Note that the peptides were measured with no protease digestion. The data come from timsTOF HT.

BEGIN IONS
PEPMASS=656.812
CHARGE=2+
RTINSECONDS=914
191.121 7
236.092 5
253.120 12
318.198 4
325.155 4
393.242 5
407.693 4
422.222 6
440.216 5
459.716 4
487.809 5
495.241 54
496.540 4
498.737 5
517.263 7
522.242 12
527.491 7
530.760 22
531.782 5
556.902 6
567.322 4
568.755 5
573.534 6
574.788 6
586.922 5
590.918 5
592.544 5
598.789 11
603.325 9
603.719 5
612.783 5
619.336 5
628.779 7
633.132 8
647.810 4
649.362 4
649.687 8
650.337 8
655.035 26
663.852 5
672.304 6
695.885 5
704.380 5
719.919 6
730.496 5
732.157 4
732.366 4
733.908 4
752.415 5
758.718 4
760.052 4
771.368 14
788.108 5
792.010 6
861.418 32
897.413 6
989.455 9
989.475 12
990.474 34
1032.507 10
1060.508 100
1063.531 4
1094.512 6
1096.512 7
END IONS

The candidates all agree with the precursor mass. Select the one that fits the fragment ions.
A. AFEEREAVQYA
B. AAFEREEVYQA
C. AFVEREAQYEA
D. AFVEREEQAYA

Candidate D. Matches among the b and y ions: 4 for A, 0 for B, 3 for C and 9 for D.

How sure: 0.99
Peak labels: 191.12 -> a2, 253.12 -> y2, 495.24 -> b8^2, 522.24 -> b9-NH3^2, 530.76 -> b9^2, 603.33 -> b5, 612.78 -> y10-NH3^2, 647.81 -> p-H2O^2, 704.38 -> a6, 732.37 -> b6, 861.42 -> b7, 989.48 -> b8, 1060.51 -> b9, 1094.51 -> y9